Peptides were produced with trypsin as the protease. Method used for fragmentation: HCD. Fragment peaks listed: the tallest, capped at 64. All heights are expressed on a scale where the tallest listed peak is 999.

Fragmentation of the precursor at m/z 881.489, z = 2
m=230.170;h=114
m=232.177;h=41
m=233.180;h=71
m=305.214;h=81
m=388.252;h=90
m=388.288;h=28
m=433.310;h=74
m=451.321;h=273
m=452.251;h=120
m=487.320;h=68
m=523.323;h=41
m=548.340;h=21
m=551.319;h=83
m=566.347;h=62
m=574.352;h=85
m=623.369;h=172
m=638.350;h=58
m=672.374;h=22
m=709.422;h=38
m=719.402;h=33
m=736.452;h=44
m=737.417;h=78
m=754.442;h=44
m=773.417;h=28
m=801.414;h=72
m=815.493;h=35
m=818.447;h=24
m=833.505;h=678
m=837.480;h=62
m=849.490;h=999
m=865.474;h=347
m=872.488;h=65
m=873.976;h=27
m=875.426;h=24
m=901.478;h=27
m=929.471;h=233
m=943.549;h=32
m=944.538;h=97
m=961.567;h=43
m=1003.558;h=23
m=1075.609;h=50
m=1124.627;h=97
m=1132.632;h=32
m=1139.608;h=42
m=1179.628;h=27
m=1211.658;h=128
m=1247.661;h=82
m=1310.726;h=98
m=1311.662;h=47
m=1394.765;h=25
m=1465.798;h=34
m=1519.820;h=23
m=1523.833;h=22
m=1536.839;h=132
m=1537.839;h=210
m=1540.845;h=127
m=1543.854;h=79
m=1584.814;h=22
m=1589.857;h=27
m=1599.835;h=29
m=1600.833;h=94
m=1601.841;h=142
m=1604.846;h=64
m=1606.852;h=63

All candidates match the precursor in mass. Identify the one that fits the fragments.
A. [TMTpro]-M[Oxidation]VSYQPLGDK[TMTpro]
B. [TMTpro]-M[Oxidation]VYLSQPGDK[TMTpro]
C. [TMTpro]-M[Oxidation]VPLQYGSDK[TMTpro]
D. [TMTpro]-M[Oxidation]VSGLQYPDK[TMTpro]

[TMTpro]-M[Oxidation]VSYQPLGDK[TMTpro] (A). Matched b and y fragment ions: 16 for A, 9 for B, 7 for C and 9 for D.

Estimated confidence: 99%
Peaks accounted for: 305.214 is tag ion; 433.310 is y1-H2O; 451.321 is y1; 452.251 is b1; 487.320 is b2-CH4SO; 523.323 is a2; 548.340 is y2-H2O; 551.319 is b2; 566.347 is y2; 574.352 is b3-CH4SO; 623.369 is y3; 638.350 is b3; 736.452 is y4; 737.417 is b4-CH4SO; 773.417 is a4; 801.414 is b4; 815.493 is y5-H2O; 833.505 is y5; 849.490 is prec-CH4SO++; 865.474 is b5-CH4SO; 872.488 is prec-H2O++; 901.478 is a5; 929.471 is b5; 943.549 is y6-H2O; 944.538 is y6-NH3; 961.567 is y6; 1075.609 is b7-CH4SO; 1124.627 is y7; 1132.632 is b8-CH4SO; 1139.608 is b7; 1211.658 is y8; 1247.661 is b9-CH4SO; 1310.726 is y9; 1311.662 is b9